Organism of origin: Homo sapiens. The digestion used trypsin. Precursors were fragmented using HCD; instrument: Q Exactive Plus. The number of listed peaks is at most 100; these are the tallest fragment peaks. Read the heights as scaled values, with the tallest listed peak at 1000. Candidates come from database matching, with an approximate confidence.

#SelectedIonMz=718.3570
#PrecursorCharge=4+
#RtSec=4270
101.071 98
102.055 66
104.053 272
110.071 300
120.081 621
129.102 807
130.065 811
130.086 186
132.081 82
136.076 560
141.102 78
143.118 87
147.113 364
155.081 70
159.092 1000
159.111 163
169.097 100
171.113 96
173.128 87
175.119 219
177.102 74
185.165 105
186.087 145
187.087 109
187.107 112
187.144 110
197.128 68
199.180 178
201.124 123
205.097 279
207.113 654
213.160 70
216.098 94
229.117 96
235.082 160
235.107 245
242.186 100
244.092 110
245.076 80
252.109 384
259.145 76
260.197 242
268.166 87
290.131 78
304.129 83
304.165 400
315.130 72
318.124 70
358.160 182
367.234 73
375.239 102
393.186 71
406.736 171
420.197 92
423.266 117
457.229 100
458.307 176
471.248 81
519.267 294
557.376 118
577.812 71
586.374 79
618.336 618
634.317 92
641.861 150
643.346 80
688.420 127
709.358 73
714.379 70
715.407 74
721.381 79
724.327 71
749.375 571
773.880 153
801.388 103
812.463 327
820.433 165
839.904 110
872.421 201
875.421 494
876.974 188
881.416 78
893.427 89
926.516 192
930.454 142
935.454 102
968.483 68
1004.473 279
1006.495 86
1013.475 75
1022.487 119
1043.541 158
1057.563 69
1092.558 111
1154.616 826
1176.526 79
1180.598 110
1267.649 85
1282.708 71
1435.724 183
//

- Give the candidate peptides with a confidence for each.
  NHPAVVMWSVANEPASHLESAGYYLK - 0.99

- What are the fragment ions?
  102.06 (imm. E), 104.05 (imm. M), 110.07 (imm. H), 129.10 (y1-H2O), 130.09 (y1-NH3), 136.08 (imm. Y), 147.11 (y1), 159.09 (imm. W), 216.10 (int. SAG), 235.08 (b2-NH3), 242.19 (y2-H2O), 252.11 (b2), 260.20 (y2), 268.17 (int. PAV), 315.13 (int. ANE), 367.23 (int. PAVV), 393.19 (int. PASH), 420.20 (b4), 423.27 (y3), 519.27 (b5), 618.34 (b6), 634.32 (y11^2+), 643.35 (y5), 709.36 (y13-H2O^2+), 714.38 (y6), 721.38 (a7), 749.38 (b7), 773.88 (y14-H2O^2+), 839.90 (y15^2+), 875.42 (y16^2+), 930.45 (y8), 935.45 (b8), 968.48 (y18^2+), 1004.47 (b9-H2O), 1022.49 (b9), 1043.54 (y9), 1180.60 (y10), 1435.72 (y13)

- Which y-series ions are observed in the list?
  y1, y2, y3, y5, y6, y8, y9, y10, y11, y13, y15, y16 and y18.

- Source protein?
  Beta-glucuronidase (GUSB, P08236), residues 439 to 464.